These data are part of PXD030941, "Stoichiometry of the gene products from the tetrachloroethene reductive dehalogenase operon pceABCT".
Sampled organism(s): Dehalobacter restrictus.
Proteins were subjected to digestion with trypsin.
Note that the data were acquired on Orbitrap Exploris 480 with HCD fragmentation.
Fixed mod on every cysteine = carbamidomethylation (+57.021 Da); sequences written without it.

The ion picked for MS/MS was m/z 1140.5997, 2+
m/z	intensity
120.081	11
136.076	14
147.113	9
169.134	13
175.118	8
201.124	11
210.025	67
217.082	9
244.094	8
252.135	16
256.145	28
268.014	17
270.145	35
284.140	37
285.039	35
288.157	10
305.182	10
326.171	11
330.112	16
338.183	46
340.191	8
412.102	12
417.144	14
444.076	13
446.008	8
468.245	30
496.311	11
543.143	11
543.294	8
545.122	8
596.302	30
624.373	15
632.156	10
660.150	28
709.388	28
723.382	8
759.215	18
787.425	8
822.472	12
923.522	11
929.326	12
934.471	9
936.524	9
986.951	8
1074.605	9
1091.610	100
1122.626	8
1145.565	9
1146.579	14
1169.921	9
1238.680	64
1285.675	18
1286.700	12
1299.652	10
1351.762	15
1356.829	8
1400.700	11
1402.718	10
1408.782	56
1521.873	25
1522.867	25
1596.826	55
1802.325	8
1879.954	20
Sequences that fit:
#1 LSSLPWPVDYSVLTGVLDYR: firm, 99%
Formula: C107H162N24O31 | Precursor mass error: +0.5 ppm | Intensity explained: 20% | Backbone bonds with an ion: 10 of 19 | Protein's organism: Dehalobacter restrictus | Measured neutral mass: 2279.185 Da | Order taken from the database: L1-S2, P5-W6, P7-V8, S11-V12, L13-D18
Peak annotations:
| m/z | ion |
|---|---|
| 1596.826 | y14 |
| 338.183 | y2 |
| 270.145 | b3-H2O |
| 1879.954 | y16 |
| 1285.675 | y11 |
| 136.076 | Imm-Y |
| 1400.700 | y12 |
| 201.124 | b2 |
| 288.157 | b3 |
| 936.524 | y8 |
| 175.118 | y1 |
| 1122.626 | y10 |